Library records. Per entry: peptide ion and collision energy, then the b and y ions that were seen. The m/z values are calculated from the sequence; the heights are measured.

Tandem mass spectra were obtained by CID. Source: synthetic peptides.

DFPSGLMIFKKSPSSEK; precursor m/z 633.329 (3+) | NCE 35
• [182.097,0.01] (y3²⁺)
• [263.103,0.05] (b2)
• [274.140,0.01] (y5²⁺)
• [276.155,0.01] (y2)
• [360.155,0.01] (b3)
• [363.187,0.01] (y3)
• [381.703,0.01] (y7²⁺)
• [445.751,0.01] (y8²⁺)
• [447.187,0.01] (b4)
• [450.219,0.01] (y4)
• [504.209,0.01] (b5)
• [519.285,0.02] (y9²⁺)
• [575.827,0.01] (y10²⁺)
• [617.293,0.02] (b6)
• [632.842,0.01] (b11²⁺)
• [634.304,0.01] (y6)
• [641.347,0.01] (y11²⁺)
• [676.358,0.01] (b12²⁺)
• [697.889,0.01] (y12²⁺)
• [748.333,0.01] (b7)
• [762.399,0.01] (y7)
• [768.400,0.01] (b14²⁺)
• [769.916,0.09] (y14²⁺)
• [811.916,0.01] (b15²⁺)
• [818.442,1.00] (y15²⁺)
• [861.417,0.01] (b8)
• [876.437,0.01] (b16²⁺)
• [890.494,0.01] (y8)
• [1008.486,0.01] (b9)
• [1037.563,0.01] (y9)
• [1136.581,0.01] (b10)
• [1150.647,0.01] (y10)
• [1264.676,0.01] (b11)

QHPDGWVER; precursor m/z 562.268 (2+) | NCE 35
• [175.119,0.03] (y1)
• [239.606,0.01] (b4²⁺)
• [266.125,0.07] (b2)
• [268.117,0.01] (b5²⁺)
• [295.158,0.01] (y4²⁺)
• [304.162,0.02] (y2)
• [363.178,0.01] (b3)
• [381.182,0.01] (y6²⁺)
• [403.230,0.05] (y3)
• [410.690,0.01] (b7²⁺)
• [429.709,0.06] (y7²⁺)
• [475.212,0.01] (b8²⁺)
• [478.204,0.01] (b4)
• [498.238,0.03] (y8²⁺)
• [535.226,0.01] (b5)
• [589.309,0.01] (y4)
• [646.331,0.13] (y5)
• [721.305,0.01] (b6)
• [761.358,0.02] (y6)
• [820.374,0.01] (b7)
• [858.410,1.00] (y7)
• [949.416,0.01] (b8)
• [995.469,0.01] (y8)

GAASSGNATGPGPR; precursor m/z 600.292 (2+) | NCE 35
• [175.119,0.01] (y1)
• [200.103,0.03] (b3)
• [272.172,0.04] (y2)
• [287.135,0.08] (b4)
• [328.180,0.01] (y7²⁺)
• [329.193,0.03] (y3)
• [374.167,0.08] (b5)
• [385.201,0.01] (y8²⁺)
• [426.246,0.35] (y4)
• [431.188,0.03] (b6)
• [457.228,0.04] (y10²⁺)
• [483.267,1.00] (y5)
• [500.744,0.39] (y11²⁺)
• [536.263,0.45] (y12²⁺)
• [545.231,0.05] (b7)
• [571.781,0.04] (y13²⁺)
• [584.315,0.65] (y6)
• [616.269,0.11] (b8)
• [655.352,0.31] (y7)
• [717.316,0.23] (b9)
• [769.395,0.22] (y8)
• [774.338,0.10] (b10)
• [826.417,0.60] (y9)
• [871.390,0.01] (b11)
• [913.449,0.45] (y10)
• [928.412,0.03] (b12)
• [1000.481,0.14] (y11)
• [1025.465,0.01] (b13)
• [1071.518,0.02] (y12)

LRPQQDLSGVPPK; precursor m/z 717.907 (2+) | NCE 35
• [244.166,0.07] (y2)
• [270.192,0.03] (b2)
• [292.674,0.01] (y6²⁺)
• [341.218,0.47] (y3)
• [349.216,0.01] (y7²⁺)
• [367.245,0.01] (b3)
• [369.698,0.01] (b6²⁺)
• [426.240,0.02] (b7²⁺)
• [440.287,0.02] (y4)
• [495.304,0.01] (b4)
• [497.308,0.01] (y5)
• [498.267,0.02] (b9²⁺)
• [534.788,0.01] (y10²⁺)
• [547.801,0.04] (b10²⁺)
• [583.314,0.03] (y11²⁺)
• [584.340,0.02] (y6)
• [596.328,0.03] (b11²⁺)
• [623.362,0.02] (b5)
• [644.854,0.04] (b12²⁺)
• [661.365,0.03] (y12²⁺)
• [697.424,0.13] (y7)
• [738.389,0.14] (b6)
• [812.451,0.01] (y8)
• [851.473,0.02] (b7)
• [938.505,0.02] (b8)
• [940.510,0.01] (y9)
• [995.527,0.04] (b9)
• [1068.568,0.01] (y10)
• [1094.595,1.00] (b10)
• [1165.621,0.06] (y11)
• [1191.648,0.01] (b11)
• [1288.701,0.01] (b12)

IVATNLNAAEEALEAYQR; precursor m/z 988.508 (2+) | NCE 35
• [284.197,0.01] (b3)
• [303.178,0.09] (y2)
• [385.245,0.02] (b4)
• [466.241,0.56] (y3)
• [499.287,0.07] (b5)
• [537.278,0.86] (y4)
• [612.372,0.10] (b6)
• [666.321,1.00] (y5)
• [726.414,0.09] (b7)
• [739.368,0.01] (y13²⁺)
• [779.405,0.63] (y6)
• [796.389,0.01] (y14²⁺)
• [797.452,0.15] (b8)
• [846.913,0.16] (y15²⁺)
• [850.442,0.55] (y7)
• [868.489,0.14] (b9)
• [882.432,0.25] (y16²⁺)
• [931.966,0.02] (y17²⁺)
• [979.484,0.54] (y8)
• [997.531,0.02] (b10)
• [1108.527,0.62] (y9)
• [1126.574,0.15] (b11)
• [1179.564,0.80] (y10)
• [1197.611,0.23] (b12)
• [1250.601,0.47] (y11)
• [1310.695,0.37] (b13)
• [1364.644,0.77] (y12)
• [1439.738,0.35] (b14)
• [1477.728,0.21] (y13)
• [1510.775,0.30] (b15)
• [1591.771,0.14] (y14)
• [1673.838,0.14] (b16)
• [1692.819,0.05] (y15)
• [1763.856,0.04] (y16)
• [1801.897,0.05] (b17)

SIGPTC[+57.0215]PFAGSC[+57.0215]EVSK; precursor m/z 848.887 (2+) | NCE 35
• [258.145,0.01] (b3)
• [333.213,0.02] (y3)
• [419.192,0.01] (y8²⁺)
• [456.245,0.02] (b5)
• [462.256,0.02] (y4)
• [492.726,0.01] (y9²⁺)
• [616.276,0.12] (b6)
• [621.268,0.08] (y11²⁺)
• [622.286,0.06] (y5)
• [671.792,0.02] (y12²⁺)
• [709.319,0.07] (y6)
• [713.329,0.02] (b7)
• [720.318,0.68] (y13²⁺)
• [766.340,0.33] (y7)
• [805.371,0.05] (y15²⁺)
• [837.377,0.14] (y8)
• [860.397,0.03] (b8)
• [931.434,0.06] (b9)
• [984.445,0.04] (y9)
• [988.456,0.02] (b10)
• [1075.488,0.03] (b11)
• [1081.498,1.00] (y10)
• [1241.529,0.15] (y11)
• [1364.561,0.03] (b13)
• [1439.629,0.02] (y13)
• [1463.629,0.07] (b14)
• [1496.651,0.05] (y14)
• [1550.661,0.02] (b15)

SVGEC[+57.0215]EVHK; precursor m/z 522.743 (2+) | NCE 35
• [147.113,0.01] (y1)
• [187.108,0.15] (b2)
• [244.129,0.06] (b3)
• [284.172,0.06] (y2)
• [336.660,0.03] (y5²⁺)
• [373.172,0.04] (b4)
• [383.240,0.05] (y3)
• [401.182,0.05] (y6²⁺)
• [429.692,0.91] (y7²⁺)
• [479.227,0.10] (y8²⁺)
• [512.283,0.06] (y4)
• [533.202,0.01] (b5)
• [662.245,0.03] (b6)
• [672.313,0.23] (y5)
• [761.313,0.07] (b7)
• [801.356,0.15] (y6)
• [858.377,1.00] (y7)
• [898.372,0.22] (b8)
• [957.446,0.01] (y8)

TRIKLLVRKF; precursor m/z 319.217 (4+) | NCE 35
• [150.766,0.01] (y3³⁺)
• [166.086,0.21] (y1)
• [167.117,0.04] (b4³⁺)
• [186.124,0.02] (b3²⁺)
• [204.811,0.01] (b5³⁺)
• [221.483,0.01] (y5³⁺)
• [242.506,0.14] (b6³⁺)
• [250.171,0.06] (b4²⁺)
• [258.156,0.40] (b2)
• [259.178,0.22] (y6³⁺)
• [275.179,0.16] (y4²⁺)
• [275.529,0.16] (b7³⁺)
• [294.181,0.05] (y2)
• [301.876,0.12] (y7³⁺)
• [306.713,0.27] (b5²⁺)
• [327.562,0.29] (b8³⁺)
• [331.721,0.35] (y5²⁺)
• [339.571,0.11] (y8³⁺)
• [363.255,0.21] (b6²⁺)
• [370.261,0.46] (b9³⁺)
• [371.240,0.59] (b3)
• [388.263,1.00] (y6²⁺)
• [391.605,0.14] (y9³⁺)
• [412.789,0.02] (b7²⁺)
• [450.282,0.07] (y3)
• [452.311,0.10] (y7²⁺)
• [490.840,0.08] (b8²⁺)
• [499.335,0.45] (b4)
• [508.853,0.03] (y8²⁺)
• [549.351,0.20] (y4)
• [586.903,0.01] (y9²⁺)
• [612.419,0.03] (b5)
• [662.435,0.02] (y5)
• [775.519,0.01] (y6)